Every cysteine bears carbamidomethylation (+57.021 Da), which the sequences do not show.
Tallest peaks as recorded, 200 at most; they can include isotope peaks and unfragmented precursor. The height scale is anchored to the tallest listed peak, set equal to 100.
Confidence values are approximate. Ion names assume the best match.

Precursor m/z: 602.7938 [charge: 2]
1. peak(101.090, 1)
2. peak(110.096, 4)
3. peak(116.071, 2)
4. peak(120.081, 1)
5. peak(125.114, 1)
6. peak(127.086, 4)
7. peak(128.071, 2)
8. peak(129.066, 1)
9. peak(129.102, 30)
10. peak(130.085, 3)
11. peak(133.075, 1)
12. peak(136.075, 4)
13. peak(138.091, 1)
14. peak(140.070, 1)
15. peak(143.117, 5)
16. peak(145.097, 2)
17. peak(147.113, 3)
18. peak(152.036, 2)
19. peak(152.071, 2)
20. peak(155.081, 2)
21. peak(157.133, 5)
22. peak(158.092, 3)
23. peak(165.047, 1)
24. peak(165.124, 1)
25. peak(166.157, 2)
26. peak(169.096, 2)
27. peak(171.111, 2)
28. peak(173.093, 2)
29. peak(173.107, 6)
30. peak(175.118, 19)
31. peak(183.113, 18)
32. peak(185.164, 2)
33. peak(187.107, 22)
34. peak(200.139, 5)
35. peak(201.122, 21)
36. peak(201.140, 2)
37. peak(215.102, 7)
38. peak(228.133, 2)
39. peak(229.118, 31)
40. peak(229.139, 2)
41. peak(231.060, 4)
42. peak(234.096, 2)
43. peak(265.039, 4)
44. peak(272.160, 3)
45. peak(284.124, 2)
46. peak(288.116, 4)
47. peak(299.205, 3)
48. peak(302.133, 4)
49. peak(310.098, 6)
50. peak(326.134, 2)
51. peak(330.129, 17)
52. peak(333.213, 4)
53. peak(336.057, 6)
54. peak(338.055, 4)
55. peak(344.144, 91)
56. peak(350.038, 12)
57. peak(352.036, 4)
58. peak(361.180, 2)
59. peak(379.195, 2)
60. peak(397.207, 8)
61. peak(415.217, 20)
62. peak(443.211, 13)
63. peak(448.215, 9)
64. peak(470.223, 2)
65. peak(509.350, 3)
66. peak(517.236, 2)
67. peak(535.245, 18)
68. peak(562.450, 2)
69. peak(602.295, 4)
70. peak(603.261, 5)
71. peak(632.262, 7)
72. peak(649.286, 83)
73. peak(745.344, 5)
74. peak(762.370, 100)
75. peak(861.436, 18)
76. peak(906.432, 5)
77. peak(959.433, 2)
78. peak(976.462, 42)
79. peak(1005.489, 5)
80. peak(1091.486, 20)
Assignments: y1 +R at 175.118, y3 +GE at 361.180, y4 +S at 448.215, y5 +S at 535.245, y6 +N at 649.286, y7 +I at 762.370, y8 +V at 861.436, y9 +D at 976.462, y10 +D at 1091.486, b2 +ID at 229.118, b3 +D at 344.144, b4 +V at 443.211, y1-NH3 at 158.092, y5-H2O at 517.236, y6-NH3 at 632.262, y7-NH3 at 745.344, y9-NH3 at 959.433, b3-H2O at 326.134, a2 at 201.122, a4 at 415.217, int DV-CO at 187.107, int IN-CO at 200.139, int DV at 215.102, int IN at 228.133, int DD at 231.060, int DDV at 330.129
Plausible peptides:
1) IDDVINSSGER [confident]
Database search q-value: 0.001
Order not shown by the fragments: G9-E10

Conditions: Protein cleavage by trypsin. What were the spectra measured on? Q Exactive. The software merged each recognised isotope cluster into one peak at charge 1.